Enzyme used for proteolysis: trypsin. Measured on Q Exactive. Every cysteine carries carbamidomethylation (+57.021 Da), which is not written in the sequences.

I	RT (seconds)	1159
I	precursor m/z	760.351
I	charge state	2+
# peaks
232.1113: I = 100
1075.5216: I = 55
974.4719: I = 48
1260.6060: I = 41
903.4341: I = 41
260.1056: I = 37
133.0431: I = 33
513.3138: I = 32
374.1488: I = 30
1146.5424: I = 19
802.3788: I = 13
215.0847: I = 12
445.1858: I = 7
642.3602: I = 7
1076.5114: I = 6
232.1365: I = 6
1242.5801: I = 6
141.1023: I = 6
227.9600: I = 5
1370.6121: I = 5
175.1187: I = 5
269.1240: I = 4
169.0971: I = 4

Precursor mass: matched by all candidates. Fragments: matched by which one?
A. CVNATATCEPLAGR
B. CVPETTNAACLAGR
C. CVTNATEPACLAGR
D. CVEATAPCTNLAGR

Final answer: A, CVNATATCEPLAGR. Tally of matched b and y ions: 12 for A, 4 for B, 5 for C and 4 for D.

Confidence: very strong
Peak annotations:
y1 175.1187
y2 232.1365
y5 513.3138
y6 642.3602
y7 802.3788
y8 903.4341
y9 974.4719
y10 1075.5216
y12 1260.6060
b2 260.1056
b3 374.1488
b4 445.1858
y12-H2O 1242.5801
a1 133.0431
a2 232.1113